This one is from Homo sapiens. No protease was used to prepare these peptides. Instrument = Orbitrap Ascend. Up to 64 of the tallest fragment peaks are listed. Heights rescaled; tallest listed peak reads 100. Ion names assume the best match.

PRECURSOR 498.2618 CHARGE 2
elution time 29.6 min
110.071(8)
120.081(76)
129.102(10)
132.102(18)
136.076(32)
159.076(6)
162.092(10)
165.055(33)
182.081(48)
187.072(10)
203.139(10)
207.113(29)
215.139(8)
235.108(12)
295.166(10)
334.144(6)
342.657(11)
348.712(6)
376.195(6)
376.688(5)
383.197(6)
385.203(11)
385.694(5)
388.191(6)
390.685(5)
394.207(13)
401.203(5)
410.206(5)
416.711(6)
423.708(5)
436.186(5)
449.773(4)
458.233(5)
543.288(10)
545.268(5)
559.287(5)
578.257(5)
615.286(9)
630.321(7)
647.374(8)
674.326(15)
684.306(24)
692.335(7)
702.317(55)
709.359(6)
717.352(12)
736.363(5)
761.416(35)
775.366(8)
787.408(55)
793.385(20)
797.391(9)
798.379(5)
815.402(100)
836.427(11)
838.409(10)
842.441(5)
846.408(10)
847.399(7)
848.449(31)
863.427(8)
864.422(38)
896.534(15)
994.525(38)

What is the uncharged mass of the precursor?
994.509 Da, found by subtracting 1.00728 from the m/z and multiplying the difference by 2.

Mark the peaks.
120.08 -> imm(F) | 132.10 -> y1 | 203.14 -> y2 | 207.11 -> a2 | 235.11 -> b2 | 388.19 -> b7-H2O(2+) | 423.71 -> b8-H2O(2+) | 436.19 -> b4 | 647.37 -> y6 | 674.33 -> b6-H2O | 692.34 -> b6 | 761.42 -> y7 | 793.39 -> b7 | 836.43 -> a8 | 846.41 -> b8-H2O | 847.40 -> b8-NH3 | 848.45 -> y8 | 864.42 -> b8

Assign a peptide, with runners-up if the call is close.
  FSNSKQTAI [99%]
Probable second peptide in the scan: GTERNGSLY, 2+, precursor 498.74. Ions: 159.08 -> b2 | 182.08 -> y1 | 295.17 -> y2 | 615.29 -> b6 | 702.32 -> b7 | 709.36 -> y6 | 815.40 -> b8 | 838.41 -> y7